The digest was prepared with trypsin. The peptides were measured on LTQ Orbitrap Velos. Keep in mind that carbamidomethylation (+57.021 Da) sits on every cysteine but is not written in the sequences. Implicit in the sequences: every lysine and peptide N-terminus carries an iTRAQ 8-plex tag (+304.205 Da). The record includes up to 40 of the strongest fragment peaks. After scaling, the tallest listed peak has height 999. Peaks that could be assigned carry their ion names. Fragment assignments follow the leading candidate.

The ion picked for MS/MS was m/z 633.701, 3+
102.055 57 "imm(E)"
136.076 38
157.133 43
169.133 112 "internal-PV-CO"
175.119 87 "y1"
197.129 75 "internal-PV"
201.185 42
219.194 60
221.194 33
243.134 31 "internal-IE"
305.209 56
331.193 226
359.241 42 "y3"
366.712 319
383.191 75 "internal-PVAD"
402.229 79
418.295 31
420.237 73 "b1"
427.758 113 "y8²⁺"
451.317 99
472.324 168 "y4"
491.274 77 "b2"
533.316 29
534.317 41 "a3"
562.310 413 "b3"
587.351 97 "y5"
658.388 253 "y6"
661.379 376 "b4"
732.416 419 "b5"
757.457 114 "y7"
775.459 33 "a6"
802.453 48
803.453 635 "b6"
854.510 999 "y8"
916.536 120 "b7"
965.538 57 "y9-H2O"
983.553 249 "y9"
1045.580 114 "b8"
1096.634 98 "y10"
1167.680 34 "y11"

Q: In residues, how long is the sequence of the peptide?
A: The peptide has 16 residues.

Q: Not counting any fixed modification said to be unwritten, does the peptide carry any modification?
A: No.

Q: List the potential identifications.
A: DAAVAAIEPVADILAR, probability 0.99

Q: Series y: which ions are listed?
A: y1, y3, y4, y5, y6, y7, y8, y9, y10 and y11.

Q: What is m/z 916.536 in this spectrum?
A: Identity of m/z 916.536: b7 - the first 7 residues (DAAVAAI), charge 1+.

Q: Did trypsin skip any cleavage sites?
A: Missed sites: 0.